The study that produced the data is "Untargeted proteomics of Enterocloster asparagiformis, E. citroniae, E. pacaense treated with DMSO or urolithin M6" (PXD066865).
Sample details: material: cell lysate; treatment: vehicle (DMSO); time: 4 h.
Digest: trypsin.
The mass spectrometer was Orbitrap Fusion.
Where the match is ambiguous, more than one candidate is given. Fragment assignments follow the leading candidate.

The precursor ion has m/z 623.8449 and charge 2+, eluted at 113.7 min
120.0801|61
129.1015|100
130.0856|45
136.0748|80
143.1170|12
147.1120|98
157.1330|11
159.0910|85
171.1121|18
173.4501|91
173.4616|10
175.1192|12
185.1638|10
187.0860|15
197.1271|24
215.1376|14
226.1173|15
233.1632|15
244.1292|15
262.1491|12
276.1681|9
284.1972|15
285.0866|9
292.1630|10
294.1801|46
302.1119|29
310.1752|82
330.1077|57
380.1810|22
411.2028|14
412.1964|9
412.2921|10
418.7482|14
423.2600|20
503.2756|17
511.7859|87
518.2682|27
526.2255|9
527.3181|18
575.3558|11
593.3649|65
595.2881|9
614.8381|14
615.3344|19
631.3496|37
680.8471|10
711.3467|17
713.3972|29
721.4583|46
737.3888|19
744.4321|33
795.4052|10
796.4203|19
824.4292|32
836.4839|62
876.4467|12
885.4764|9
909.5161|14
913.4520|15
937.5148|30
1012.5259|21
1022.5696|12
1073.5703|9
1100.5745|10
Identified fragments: 129.1015 = y1-18, 130.0856 = y1-17, 136.0748 = immonium Y, 143.1170 = GL-28 internal, 147.1120 = y1, 159.0910 = immonium W, 171.1121 = GL internal, 197.1271 = a2, 244.1292 = DK internal, 284.1972 = GLL internal, 292.1630 = y2-18, 302.1119 = WD internal, 310.1752 = y2, 411.2028 = b3, 412.2921 = KGLL internal, 418.7482 = y7^2+, 423.2600 = y3, 503.2756 = y8-17^2+, 511.7859 = y8^2+, 526.2255 = b4, 593.3649 = y5, 614.8381 = precursor-18^2+, 615.3344 = precursor-17^2+, 711.3467 = b6, 721.4583 = y6, 824.4292 = b7, 836.4839 = y7, 909.5161 = a8, 937.5148 = b8, 1022.5696 = y8, 1100.5745 = b9
Candidates:
  [-17.0265]-QIWDKGLLYK [confident, 99%]
Calculated monoisotopic mass: 1245.6758 Da; Precursor mass error: -0.4 ppm; Share of listed intensity explained: 61%; Bond coverage: 8 of 9; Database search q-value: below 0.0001; Order taken from the database: Q1-I2